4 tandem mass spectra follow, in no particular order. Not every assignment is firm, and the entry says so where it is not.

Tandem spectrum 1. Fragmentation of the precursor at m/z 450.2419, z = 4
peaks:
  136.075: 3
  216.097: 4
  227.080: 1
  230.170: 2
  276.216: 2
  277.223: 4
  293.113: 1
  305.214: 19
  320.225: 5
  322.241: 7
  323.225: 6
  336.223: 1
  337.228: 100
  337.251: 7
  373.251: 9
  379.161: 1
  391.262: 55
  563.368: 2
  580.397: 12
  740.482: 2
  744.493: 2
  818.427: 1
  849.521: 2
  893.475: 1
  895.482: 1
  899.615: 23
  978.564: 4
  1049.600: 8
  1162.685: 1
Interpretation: SQYEQLAEQNRK(tmtpro) (strong, 90%)
Precursor mass error: +2.4 ppm
Neutral mass: 1796.938 Da
Fragment ions: 849.521 (y4), 978.564 (y5), 1049.600 (y6), 1162.685 (y7), 216.097 (b2), 379.161 (b3), 136.075 (imm. Y), 305.214 (tag ion)

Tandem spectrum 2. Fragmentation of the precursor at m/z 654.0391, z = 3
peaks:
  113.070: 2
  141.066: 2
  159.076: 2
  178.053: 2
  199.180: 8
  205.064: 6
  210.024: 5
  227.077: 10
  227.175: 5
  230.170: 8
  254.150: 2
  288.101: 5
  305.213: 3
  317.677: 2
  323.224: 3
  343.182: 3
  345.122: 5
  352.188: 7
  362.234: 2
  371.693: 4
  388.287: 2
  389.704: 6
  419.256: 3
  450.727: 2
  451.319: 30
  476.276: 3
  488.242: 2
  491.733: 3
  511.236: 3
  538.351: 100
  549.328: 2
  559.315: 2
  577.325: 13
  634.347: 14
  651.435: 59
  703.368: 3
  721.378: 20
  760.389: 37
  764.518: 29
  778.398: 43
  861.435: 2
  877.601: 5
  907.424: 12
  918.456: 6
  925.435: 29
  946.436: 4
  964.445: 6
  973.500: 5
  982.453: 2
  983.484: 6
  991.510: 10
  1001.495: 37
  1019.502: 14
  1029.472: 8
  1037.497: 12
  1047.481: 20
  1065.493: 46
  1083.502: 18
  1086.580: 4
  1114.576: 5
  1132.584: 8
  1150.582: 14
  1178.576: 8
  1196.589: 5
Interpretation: (tmtpro)-GGGTGSGM(ox)GTLLISK(tmtpro) (very strong, 99%)
Precursor mass error: -0.1 ppm
Neutral mass: 1959.095 Da
Fragment ions: 451.319 (y1), 538.351 (y2), 651.435 (y3), 764.518 (y4), 877.601 (y5), 362.234 (b1), 419.256 (b2), 476.276 (b3), 577.325 (b4), 634.347 (b5), 721.378 (b6), 778.398 (b7), 925.435 (b8), 982.453 (b9), 1083.502 (b10), 1196.589 (b11), 559.315 (b4-H2O), 703.368 (b6-H2O), 760.389 (b7-H2O), 861.435 (b8-CH4SO), 907.424 (b8-H2O), 918.456 (b9-CH4SO), 964.445 (b9-H2O), 1019.502 (b10-CH4SO), 1065.493 (b10-H2O), 1132.584 (b11-CH4SO), 1178.576 (b11-H2O), 549.328 (a4), 141.066 (internal GT-H2O), 159.076 (internal GT), 199.180 (internal LL-CO), 205.064 (internal GM(ox)), 227.175 (internal LL), 305.213 (tag ion)

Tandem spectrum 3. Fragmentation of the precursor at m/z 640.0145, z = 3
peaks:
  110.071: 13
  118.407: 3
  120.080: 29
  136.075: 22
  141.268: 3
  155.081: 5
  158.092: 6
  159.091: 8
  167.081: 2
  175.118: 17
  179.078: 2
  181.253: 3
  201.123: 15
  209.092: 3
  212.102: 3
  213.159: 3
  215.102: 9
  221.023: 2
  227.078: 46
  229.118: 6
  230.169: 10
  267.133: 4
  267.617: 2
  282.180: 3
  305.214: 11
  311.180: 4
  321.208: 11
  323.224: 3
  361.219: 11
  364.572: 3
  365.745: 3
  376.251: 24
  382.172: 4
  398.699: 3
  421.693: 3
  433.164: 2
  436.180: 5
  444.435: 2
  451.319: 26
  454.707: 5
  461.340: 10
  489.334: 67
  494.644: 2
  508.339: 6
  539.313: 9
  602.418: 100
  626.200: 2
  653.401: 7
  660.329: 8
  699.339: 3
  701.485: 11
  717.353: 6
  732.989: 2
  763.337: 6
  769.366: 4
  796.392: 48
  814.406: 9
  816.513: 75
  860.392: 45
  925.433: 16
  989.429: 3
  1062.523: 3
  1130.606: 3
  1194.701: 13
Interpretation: (tmtpro)-AILVDLEPGT(-h2o)M(ox)DSVR (moderate, 65%) or (tmtpro)-AILVDLEPGTM(ox)D(-h2o)SVR (very weak, 15%)
Neutral mass: 1917.022 Da
Fragment ions (top candidate): 175.118 (y1), 361.219 (y3), 763.337 (y7), 382.172 (y7 2+), 860.392 (y8), 989.429 (y9), 376.251 (b1), 489.334 (b2), 602.418 (b3), 701.485 (b4), 816.513 (b5), 158.092 (y1-NH3), 699.339 (y7-CH4SO), 796.392 (y8-CH4SO), 421.693 (y8-H2O 2+), 925.433 (y9-CH4SO), 1194.701 (b9-H2O), 461.340 (a2), 155.081 (internal PG), 201.123 (internal DL-CO), 213.159 (internal LV), 215.102 (internal VD), 229.118 (internal DL), 305.214 (tag ion)

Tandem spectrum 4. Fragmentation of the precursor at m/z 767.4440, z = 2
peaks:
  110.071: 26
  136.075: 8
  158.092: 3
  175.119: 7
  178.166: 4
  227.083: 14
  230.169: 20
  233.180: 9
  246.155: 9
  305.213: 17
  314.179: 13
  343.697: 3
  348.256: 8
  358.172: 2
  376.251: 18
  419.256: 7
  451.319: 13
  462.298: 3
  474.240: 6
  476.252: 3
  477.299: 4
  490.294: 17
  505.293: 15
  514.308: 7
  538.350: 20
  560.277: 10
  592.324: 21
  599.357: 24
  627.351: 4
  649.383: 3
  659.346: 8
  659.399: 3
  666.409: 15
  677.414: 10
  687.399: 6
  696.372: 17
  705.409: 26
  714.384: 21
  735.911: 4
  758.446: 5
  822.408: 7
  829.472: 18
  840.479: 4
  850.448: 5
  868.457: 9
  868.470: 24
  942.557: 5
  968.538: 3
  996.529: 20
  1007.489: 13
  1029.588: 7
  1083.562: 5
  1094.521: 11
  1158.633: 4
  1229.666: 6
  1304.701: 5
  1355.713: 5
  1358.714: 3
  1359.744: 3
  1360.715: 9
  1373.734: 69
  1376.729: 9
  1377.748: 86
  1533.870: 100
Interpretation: (tmtpro)-AESLYQSK(tmtpro) (very strong, 99%)
Precursor mass error: +2.5 ppm
Neutral mass: 1532.873 Da
Fragment ions: 451.319 (y1), 538.350 (y2), 666.409 (y3), 829.472 (y4), 942.557 (y5), 1029.588 (y6), 1158.633 (y7), 376.251 (b1), 505.293 (b2), 592.324 (b3), 705.409 (b4), 868.470 (b5), 996.529 (b6), 1083.562 (b7), 649.383 (y3-NH3), 687.399 (b4-H2O), 348.256 (a1), 477.299 (a2), 677.414 (a4), 840.479 (a5), 968.538 (a6), 1533.870 (precursor), 136.075 (imm. Y), 305.213 (tag ion)

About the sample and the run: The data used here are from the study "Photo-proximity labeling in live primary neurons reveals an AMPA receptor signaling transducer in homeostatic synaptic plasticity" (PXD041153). The material is from Rattus norvegicus. Photo-proximity labeling with antibody-conjugated flavin photocatalysts was used in live primary rat neurons to biotinylate and recover proteins near the GluA1 subunit of AMPA receptors. Enriched proteins were quantified by TMT multiplexed proteomics to find interactors, leading to a calcium sensor involved in homeostatic plasticity. Proteolysis: trypsin. Instrument used: Orbitrap Exploris 480. Note that fragments of known charge are reported as if singly charged.